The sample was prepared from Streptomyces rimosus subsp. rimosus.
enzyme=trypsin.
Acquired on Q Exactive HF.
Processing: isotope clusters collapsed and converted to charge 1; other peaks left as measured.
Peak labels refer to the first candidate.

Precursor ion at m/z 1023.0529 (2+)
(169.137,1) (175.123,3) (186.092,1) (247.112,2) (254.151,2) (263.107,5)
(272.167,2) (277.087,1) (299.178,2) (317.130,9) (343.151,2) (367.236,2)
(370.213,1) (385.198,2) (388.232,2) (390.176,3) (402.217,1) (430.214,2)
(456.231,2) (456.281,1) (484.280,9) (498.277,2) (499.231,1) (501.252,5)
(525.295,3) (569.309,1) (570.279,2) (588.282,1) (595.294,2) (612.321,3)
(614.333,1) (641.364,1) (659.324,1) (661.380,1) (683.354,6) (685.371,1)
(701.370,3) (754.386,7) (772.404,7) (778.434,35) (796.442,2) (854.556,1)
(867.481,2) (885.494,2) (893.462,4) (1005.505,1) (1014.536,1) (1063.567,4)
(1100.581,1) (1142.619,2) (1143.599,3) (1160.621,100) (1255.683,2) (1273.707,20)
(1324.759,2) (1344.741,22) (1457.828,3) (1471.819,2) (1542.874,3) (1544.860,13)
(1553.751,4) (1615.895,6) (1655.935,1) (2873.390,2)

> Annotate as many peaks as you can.
y4+ 388.23 | y5+ 525.30 | y8+ 778.43 | y9+ 893.46 | y11+ 1063.57 | y12+ 1160.62 | y13+ 1273.71 | y14+ 1344.74 | y15+ 1457.83 | y16+ 1544.86 | y17+ 1615.90 | b3+ 317.13 | b4+ 430.21 | b5+ 501.25 | b6+ 588.28 | b7+ 701.37 | b8+ 772.40 | b9+ 885.49 | y12-H2O+ 1142.62 | y12-NH3+ 1143.60 | b7-H2O+ 683.35 | b9-H2O+ 867.48 | a4+ 402.22 | precursor-NH3++ 1014.54 | GPV internal 254.15

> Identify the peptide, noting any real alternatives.
#1 MGQLASLALPGLDGPVHAAAR (prob. 99%)